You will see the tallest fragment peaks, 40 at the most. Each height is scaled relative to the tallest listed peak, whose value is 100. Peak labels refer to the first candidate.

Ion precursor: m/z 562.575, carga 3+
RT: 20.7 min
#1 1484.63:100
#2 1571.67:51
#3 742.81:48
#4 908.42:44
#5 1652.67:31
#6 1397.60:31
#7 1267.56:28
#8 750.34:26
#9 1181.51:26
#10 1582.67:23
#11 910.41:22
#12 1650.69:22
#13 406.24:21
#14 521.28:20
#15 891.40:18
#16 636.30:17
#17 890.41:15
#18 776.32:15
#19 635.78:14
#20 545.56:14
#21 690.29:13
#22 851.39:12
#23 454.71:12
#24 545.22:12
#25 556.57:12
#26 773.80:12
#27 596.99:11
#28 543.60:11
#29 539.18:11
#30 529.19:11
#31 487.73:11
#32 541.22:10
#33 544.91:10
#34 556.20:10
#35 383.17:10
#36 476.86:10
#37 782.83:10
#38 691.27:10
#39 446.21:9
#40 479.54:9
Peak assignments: 406.24 = y3, 454.71 = y8^2, 521.28 = y4, 556.57 = precursor-H2O^3, 636.30 = y5, 690.29 = y12-H2O^2, 742.81 = y13^2, 750.34 = y6, 851.39 = y7, 890.41 = y8-H2O, 891.40 = y8-NH3, 908.42 = y8, 1181.51 = y10, 1397.60 = y12, 1484.63 = y13, 1571.67 = y14
Best hit: NSSQ(+0.98)SSWGTNDDMKK 90%
Molecular formula: C67H104N20O29S; Matched intensity: 58%; Backbone bonds with an ion: 10 of 14; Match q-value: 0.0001; Order taken from the database: Q4-S5, S6-W7, M13-K15

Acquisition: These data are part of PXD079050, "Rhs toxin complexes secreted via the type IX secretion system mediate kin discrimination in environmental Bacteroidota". The sample under study is from Chryseobacterium nematophagum. Proteins were subjected to digestion with trypsin. Mass spectrometer: timsTOF HT.